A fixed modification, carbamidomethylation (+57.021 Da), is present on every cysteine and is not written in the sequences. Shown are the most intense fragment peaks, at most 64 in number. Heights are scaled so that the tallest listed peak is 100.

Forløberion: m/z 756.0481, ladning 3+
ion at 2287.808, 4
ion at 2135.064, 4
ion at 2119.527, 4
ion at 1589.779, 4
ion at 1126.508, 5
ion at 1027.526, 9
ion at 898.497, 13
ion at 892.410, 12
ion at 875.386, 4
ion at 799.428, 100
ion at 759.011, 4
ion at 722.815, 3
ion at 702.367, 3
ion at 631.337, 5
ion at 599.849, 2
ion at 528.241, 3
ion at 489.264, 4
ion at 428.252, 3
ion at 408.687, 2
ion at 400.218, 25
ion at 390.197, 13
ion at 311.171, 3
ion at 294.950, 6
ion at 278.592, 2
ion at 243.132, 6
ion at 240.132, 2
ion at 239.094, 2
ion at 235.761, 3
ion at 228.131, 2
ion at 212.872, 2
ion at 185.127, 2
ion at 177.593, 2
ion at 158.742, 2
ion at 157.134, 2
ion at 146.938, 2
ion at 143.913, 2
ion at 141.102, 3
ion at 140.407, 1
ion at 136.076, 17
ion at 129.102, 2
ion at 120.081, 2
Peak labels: Imm-F at 120.081; y1-18 at 129.102; Imm-Y at 136.076; int AL-28 at 157.134; int AL at 185.127; int AVG at 228.131; int PAA at 240.132; int LE at 243.132; int PAAA at 311.171; y4 at 390.197; y9^2+ at 400.218; y5 at 489.264; y7 at 631.337; y8 at 702.367; y9 at 799.428; b10-17 at 875.386; b10 at 892.410; y10 at 898.497; y11 at 1027.526; b12 at 1126.508
Leading candidate: AGTNSGSVFAYALEVPAAAVGGEK (90%)
Precursor error: -2.3 ppm
Matched intensity: 80%
Bond coverage: 9 of 23
Source protein: Lethal(2) giant larvae protein homolog 1 (LLGL1, Q15334)
Organism: Homo sapiens
Observed mass: 2265.122 Da
Stretches of unproven order: A1-A10, Y11-A12, G21-K24

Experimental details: Organism of origin: Homo sapiens. Fragmentation mode: HCD.